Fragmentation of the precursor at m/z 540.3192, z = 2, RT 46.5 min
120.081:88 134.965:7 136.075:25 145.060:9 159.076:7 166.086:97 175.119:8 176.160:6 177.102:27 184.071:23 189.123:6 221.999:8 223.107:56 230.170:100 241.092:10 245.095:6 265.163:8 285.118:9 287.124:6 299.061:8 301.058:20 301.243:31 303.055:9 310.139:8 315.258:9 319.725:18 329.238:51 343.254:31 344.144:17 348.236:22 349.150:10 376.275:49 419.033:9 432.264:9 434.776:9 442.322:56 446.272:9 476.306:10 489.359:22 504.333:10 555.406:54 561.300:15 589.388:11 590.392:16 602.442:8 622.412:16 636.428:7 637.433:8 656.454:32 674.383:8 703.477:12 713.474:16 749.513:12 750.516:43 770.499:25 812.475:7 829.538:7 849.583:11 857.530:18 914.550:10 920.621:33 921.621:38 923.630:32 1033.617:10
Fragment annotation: y1 (166.086), y2 (223.107), y3 (310.139), b1 (343.254), b2 (442.322), b3 (555.406), b4 (656.454), b5 (713.474), b6 (770.499), b7 (857.530), b8 (914.550), y4-H2O (349.150), a1 (315.258), a7 (829.538), Imm-F (120.081), cleaved tag (230.170)
Matches:
1. [TMT6plex]-IVITGGSGF	99%
Modifications: a TMT 6/10/11-plex tag on the N-terminus
Cleavages seen: 8 of 8
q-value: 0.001

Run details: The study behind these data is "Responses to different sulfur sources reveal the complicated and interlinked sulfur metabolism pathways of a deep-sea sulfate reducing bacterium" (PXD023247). The sample comes from Oceanidesulfovibrio marinus. Sample conditions: run type: fraction series; strain: CS1; material: cells. The proteins had been digested by trypsin. Spectra from Q Exactive Plus, fragmentation method HCD.